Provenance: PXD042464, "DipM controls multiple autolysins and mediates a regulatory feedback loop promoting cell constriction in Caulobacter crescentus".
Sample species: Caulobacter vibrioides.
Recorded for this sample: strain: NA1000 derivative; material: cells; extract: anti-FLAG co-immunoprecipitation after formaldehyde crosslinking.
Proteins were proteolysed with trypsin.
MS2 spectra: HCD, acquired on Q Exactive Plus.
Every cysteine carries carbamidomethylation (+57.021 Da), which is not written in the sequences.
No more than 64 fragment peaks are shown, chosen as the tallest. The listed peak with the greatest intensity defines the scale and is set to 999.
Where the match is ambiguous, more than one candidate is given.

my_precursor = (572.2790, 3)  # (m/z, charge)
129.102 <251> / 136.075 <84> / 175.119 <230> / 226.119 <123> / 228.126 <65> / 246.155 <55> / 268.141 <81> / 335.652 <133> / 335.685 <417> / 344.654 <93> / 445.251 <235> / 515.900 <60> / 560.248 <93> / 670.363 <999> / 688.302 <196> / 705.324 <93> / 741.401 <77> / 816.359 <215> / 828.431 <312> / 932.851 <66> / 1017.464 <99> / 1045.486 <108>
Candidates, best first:
  [Gln->pyro-Glu]-QRYEQQASAPQAQAR	99%
PTMs: cyclisation to pyroglutamate on the N-terminus; Chemical formula: C71H111N25O25; Cleavages seen: 10 of 14; Observed mass: 1713.815 Da; Residues the ladder does not order: Q1-R2, Y3-E4, P10-Q11, A12-Q13
Matched peaks:
* 175.12 = y1+
* 246.16 = y2+
* 445.25 = y4+
* 670.36 = y6+
* 335.69 = y6++
* 741.40 = y7+
* 828.43 = y8+
* 268.14 = b2+
* 560.25 = b4+
* 688.30 = b5+
* 344.65 = b5++
* 816.36 = b6+
* 1045.49 = b9+
* 335.65 = b5-H2O++
* 226.12 = int PQ
* 136.08 = Y immonium